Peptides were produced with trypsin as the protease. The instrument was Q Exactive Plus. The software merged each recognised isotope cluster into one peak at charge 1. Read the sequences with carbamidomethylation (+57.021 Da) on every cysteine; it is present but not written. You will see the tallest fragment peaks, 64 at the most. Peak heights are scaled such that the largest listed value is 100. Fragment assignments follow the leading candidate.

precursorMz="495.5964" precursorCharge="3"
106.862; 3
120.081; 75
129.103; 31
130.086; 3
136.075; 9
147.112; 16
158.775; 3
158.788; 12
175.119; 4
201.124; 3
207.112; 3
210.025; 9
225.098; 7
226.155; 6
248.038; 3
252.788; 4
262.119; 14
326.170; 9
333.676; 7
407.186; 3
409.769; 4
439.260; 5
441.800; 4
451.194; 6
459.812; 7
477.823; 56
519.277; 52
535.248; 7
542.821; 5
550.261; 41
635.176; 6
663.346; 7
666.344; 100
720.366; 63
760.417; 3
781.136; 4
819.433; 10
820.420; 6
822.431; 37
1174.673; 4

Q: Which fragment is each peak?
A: 147.112 (y1), 519.277 (y5), 666.344 (y6), 333.676 (y6++), 822.431 (y8), 225.098 (b2), 451.194 (b4), 550.261 (b5), 663.346 (b6), 720.366 (b7), 819.433 (b8), 129.103 (y1-H2O), 130.086 (y1-NH3), 326.170 (int(PEV)), 120.081 (F immonium)

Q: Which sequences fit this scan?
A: SHPEVIGVFGESVK
How sure: 0.99
Could also be: none close

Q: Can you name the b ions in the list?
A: b2, b4, b5, b6, b7 and b8.

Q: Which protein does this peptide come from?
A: Mitochondrial import inner membrane translocase subunit Tim21 (TIMM21, Q9BVV7), residues 151 to 164.

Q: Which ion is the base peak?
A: Ion: y6. m/z: 666.344. Corresponds to the last 6 residues (FGESVK), charge 1+.